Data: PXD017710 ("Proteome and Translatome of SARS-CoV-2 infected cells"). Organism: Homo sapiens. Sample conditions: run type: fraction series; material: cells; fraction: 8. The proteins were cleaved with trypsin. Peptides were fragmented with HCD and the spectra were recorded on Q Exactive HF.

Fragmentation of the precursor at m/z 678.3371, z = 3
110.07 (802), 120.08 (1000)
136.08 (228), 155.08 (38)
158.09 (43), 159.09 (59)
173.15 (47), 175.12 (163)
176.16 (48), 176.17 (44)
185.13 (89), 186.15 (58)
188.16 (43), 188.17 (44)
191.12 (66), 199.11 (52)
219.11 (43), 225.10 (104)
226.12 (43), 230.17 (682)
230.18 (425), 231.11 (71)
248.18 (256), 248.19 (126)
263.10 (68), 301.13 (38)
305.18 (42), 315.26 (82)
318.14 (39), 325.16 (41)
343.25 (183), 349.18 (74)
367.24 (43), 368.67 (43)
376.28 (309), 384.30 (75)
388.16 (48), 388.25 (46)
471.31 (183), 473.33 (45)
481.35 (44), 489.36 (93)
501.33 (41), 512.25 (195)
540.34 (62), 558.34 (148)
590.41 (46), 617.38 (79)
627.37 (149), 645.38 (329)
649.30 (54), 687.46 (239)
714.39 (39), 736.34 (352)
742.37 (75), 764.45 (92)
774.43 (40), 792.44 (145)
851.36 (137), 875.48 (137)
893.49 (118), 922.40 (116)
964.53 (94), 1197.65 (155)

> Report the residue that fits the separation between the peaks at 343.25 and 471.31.
Delta = 128.06; match: glutamine (Q) (residue mass 128.06).

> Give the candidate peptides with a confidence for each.
[TMT6plex]-LQSSFTAFAN[Deamidated]SHYSSR (99%)

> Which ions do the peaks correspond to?
110.07,immonium H
120.08,immonium F
136.08,immonium Y
158.09,y1-NH3
175.12,y1
191.12,internal AF-CO
219.11,internal AF
225.10,internal SH
230.17,cleaved tag
301.13,internal HY
315.26,a1
325.16,y5++
343.25,b1
349.18,y3
368.67,y6++
388.16,internal SHY
471.31,b2
512.25,y4
540.34,b3-H2O
558.34,b3
617.38,a4
627.37,b4-H2O
645.38,b4
649.30,y5
736.34,y6
764.45,a5
774.43,b5-H2O
792.44,b5
851.36,y7
875.48,b6-H2O
893.49,b6
922.40,y8
964.53,b7

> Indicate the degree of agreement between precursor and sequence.
The calculated m/z equals 678.3357; accordingly, the error equals +2.0 ppm.

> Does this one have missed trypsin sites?
Zero missed sites.